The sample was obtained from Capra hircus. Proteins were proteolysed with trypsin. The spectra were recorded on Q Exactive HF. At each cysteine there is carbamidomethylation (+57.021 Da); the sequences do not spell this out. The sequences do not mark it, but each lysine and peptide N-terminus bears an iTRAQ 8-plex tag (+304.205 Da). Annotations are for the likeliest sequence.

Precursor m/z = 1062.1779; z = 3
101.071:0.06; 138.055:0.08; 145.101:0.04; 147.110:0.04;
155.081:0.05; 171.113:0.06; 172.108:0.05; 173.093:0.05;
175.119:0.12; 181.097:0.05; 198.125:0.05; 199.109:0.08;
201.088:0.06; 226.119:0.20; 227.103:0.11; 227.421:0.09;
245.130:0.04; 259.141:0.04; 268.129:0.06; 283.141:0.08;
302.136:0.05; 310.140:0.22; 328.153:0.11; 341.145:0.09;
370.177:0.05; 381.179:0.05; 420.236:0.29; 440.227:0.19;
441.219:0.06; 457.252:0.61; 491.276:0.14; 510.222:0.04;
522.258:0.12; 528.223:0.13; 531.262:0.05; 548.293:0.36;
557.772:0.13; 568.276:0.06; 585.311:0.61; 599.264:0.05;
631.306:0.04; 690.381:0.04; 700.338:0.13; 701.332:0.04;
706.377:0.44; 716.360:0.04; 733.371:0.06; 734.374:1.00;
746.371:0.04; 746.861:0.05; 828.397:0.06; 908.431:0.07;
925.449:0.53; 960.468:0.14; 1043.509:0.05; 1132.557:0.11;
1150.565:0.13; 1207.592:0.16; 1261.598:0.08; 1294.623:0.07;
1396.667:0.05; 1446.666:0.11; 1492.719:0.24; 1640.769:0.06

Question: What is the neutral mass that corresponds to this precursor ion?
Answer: Neutral mass: 3183.512 Da; formula: (m/z − 1.00728) × 3.

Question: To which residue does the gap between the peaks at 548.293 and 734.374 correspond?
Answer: The observed gap, 186.081, agrees with the residue mass of tryptophan (W), 186.079.

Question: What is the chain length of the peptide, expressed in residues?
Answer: The peptide is 29 residues long.

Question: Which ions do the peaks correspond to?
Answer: 175.119 y(1), 457.252 y(4), 585.311 y(6), 700.338 y(7), 828.397 y(8), 925.449 y(9), 1150.565 y(11), 1207.592 y(12), 1294.623 y(13), 1492.719 y(15), 746.861 y(15)++, 420.236 b(1), 491.276 b(2), 548.293 b(3), 734.374 b(4), 960.468 b(6), 1132.557 b(8), 1261.598 b(9), 1446.666 b(12), 440.227 y(4)-NH3, 568.276 y(6)-NH3, 908.431 y(9)-NH3, 716.360 b(4)-H2O, 1043.509 b(7)-H2O, 155.081 internal-GP, 171.113 internal-PT-CO, 173.093 internal-TA, 181.097 internal-PT-H2O, 198.125 internal-PQ-CO, 199.109 internal-PT, 201.088 internal-AE, 226.119 internal-PQ, 227.103 internal-PE, 245.130 internal-FP, 283.141 internal-GPQ, 302.136 internal-ETA, 310.140 internal-PET-H2O, 328.153 internal-PET, 341.145 internal-PQD, 599.264 internal-PETAEA, 101.071 immonium Q

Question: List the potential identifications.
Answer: DAGWPETAEAGGVFPTSGPQPQDGAPGQR (99%)

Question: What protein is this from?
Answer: Tankyrase 1-binding protein C-terminal domain-containing protein (A0A8C2R093), residues 1077 to 1105; number of other genes with the same peptide: 7.

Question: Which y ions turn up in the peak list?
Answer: y1, y4, y6, y7, y8, y9, y11, y12, y13 and y15.